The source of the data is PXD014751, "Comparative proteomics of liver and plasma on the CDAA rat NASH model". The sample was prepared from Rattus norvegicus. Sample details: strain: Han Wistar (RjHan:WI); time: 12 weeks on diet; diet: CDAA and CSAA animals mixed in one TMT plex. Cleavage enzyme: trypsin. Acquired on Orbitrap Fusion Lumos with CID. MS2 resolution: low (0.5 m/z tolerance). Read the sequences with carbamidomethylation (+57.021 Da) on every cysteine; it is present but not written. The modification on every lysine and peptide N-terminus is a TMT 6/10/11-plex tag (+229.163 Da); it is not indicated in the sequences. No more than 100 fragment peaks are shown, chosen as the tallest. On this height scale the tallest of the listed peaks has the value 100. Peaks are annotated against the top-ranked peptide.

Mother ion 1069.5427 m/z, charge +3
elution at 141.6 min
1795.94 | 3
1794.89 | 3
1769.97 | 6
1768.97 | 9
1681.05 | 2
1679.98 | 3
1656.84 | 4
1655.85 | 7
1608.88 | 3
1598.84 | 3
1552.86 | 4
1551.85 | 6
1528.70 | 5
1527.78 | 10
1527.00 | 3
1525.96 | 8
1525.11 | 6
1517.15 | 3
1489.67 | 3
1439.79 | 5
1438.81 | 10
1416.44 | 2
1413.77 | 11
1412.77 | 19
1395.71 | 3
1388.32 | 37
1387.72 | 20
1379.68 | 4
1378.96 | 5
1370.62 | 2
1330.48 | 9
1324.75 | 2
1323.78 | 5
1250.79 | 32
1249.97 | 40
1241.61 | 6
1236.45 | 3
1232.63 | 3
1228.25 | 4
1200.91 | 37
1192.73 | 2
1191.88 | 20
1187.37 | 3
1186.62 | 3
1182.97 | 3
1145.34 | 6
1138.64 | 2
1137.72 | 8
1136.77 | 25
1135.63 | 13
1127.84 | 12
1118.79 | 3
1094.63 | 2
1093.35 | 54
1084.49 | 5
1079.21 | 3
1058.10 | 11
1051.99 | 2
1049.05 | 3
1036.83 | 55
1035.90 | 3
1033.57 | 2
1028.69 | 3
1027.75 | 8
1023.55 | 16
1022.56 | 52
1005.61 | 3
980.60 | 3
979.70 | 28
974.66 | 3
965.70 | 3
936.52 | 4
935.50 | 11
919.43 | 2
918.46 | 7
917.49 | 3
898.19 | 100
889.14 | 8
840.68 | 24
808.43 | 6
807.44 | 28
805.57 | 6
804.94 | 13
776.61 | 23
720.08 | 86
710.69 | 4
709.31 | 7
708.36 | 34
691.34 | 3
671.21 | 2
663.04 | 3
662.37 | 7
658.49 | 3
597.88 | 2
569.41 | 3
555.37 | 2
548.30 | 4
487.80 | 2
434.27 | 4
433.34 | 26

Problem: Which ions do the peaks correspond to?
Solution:
m/z 433.34: y2 +GK
m/z 548.30: y3 +D
m/z 708.36: y4 +C
m/z 807.44: y5 +V
m/z 935.50: y6 +Q
m/z 1022.56: y7 +S
m/z 1135.63: y8 +L
m/z 1412.77: y10 +YN
m/z 1527.78: y11 +D
m/z 1598.84: y12 +A
m/z 1655.85: y13 +G
m/z 1768.97: y14 +L
m/z 658.49: b2 +AK
m/z 974.66: b6
m/z 487.80: b6²⁺
m/z 569.41: b7²⁺ +Y
m/z 597.88: b8²⁺ +G
m/z 1323.78: b9 +E
m/z 662.37: b9²⁺
m/z 1438.81: b10 +D
m/z 720.08: b10²⁺
m/z 1551.85: b11 +L
m/z 776.61: b11²⁺
m/z 1608.88: b12 +G
m/z 804.94: b12²⁺
m/z 1679.98: b13 +A
m/z 840.68: b13²⁺
m/z 1794.89: b14 +D
m/z 898.19: b14²⁺
m/z 979.70: b15²⁺ +Y
m/z 1036.83: b16²⁺ +N
m/z 1093.35: b17²⁺ +L
m/z 1136.77: b18²⁺ +S
m/z 1200.91: b19²⁺ +Q
m/z 1249.97: b20²⁺ +V
m/z 1330.48: b21²⁺ +C
m/z 1387.72: b22²⁺ +D
m/z 691.34: y4-NH3
m/z 917.49: y6-H2O
m/z 918.46: y6-NH3
m/z 1232.63: y9-NH3
m/z 1395.71: y10-NH3
m/z 1027.75: b16-H2O²⁺
m/z 1127.84: b18-H2O²⁺
m/z 1191.88: b19-H2O²⁺
m/z 434.27: y2 13C
m/z 709.31: y4 13C
m/z 808.43: y5 13C
m/z 919.43: y6-NH3 13C
m/z 936.52: y6 13C
m/z 1023.55: y7 13C
m/z 1324.75: b9 13C
m/z 1413.77: y10 13C
m/z 1439.79: b10 13C
m/z 1528.70: y11 13C
m/z 1552.86: b11 13C
m/z 1656.84: y13 13C
m/z 1681.05: b13 13C
m/z 1769.97: y14 13C
m/z 1795.94: b14 13C

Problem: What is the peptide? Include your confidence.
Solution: AKTGGTYGEDLGADYNLSQVCDGK
Confidence: firm
Competing matches: -

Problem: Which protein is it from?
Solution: Fatty acid synthase (Fasn, P12785), residues 2442 to 2465.

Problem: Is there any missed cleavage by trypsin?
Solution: Yes; the enzyme missed 1, after K2.

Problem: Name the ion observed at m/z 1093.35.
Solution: You are looking at b17²⁺ at m/z 1093.35, which corresponds to the first 17 residues (AKTGGTYGEDLGADYNL), charge 2+.

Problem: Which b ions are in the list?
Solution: b2, b6, b7, b8, b9, b10, b11, b12, b13, b14, b15, b16, b17, b18, b19, b20, b21 and b22.